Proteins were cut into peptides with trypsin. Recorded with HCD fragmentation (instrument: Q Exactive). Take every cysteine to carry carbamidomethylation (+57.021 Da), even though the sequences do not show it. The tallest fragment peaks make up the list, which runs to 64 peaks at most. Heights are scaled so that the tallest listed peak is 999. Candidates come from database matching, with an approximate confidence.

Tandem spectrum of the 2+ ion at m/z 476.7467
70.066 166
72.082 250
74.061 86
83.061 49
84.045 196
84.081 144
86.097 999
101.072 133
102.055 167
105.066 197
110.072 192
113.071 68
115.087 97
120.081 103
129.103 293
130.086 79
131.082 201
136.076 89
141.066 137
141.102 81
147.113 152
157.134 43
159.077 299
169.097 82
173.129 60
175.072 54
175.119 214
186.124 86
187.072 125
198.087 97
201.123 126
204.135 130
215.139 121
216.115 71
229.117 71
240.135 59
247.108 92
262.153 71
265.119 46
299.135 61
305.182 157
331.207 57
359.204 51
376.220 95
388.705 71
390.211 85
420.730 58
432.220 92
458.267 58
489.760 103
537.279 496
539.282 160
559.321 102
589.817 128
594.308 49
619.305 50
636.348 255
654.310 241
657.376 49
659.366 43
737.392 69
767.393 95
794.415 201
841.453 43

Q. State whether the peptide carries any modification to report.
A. None to report.

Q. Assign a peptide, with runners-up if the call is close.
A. ASGTVFQSR
Confidence: 0.99
Could also be: -

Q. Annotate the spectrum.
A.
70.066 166 ?
72.082 250 immonium V
74.061 86 immonium T
83.061 49 ?
84.045 196 immonium Q-17
84.081 144 ?
86.097 999 ?
101.072 133 immonium Q
102.055 167 ?
105.066 197 ?
110.072 192 ?
113.071 68 ?
115.087 97 ?
120.081 103 immonium F
129.103 293 ?
130.086 79 ?
131.082 201 a2
136.076 89 ?
141.066 137 b2-18
141.102 81 ?
147.113 152 ?
157.134 43 ?
159.077 299 b2
169.097 82 ?
173.129 60 ?
175.072 54 ?
175.119 214 y1
186.124 86 ?
187.072 125 ?
198.087 97 b3-18
201.123 126 ?
204.135 130 ?
215.139 121 ?
216.115 71 ?
229.117 71 ?
240.135 59 ?
247.108 92 ?
262.153 71 y2
265.119 46 ?
299.135 61 b4-18
305.182 157 ?
331.207 57 ?
359.204 51 ?
376.220 95 ?
388.705 71 y7-18(2+)
390.211 85 y3
420.730 58 ?
432.220 92 y8-18(2+)
458.267 58 ?
489.760 103 ?
537.279 496 y4
539.282 160 ?
559.321 102 ?
589.817 128 ?
594.308 49 ?
619.305 50 ?
636.348 255 y5
654.310 241 ?
657.376 49 ?
659.366 43 ?
737.392 69 y6
767.393 95 ?
794.415 201 y7
841.453 43 ?

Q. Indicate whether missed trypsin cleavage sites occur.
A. No missed cleavages.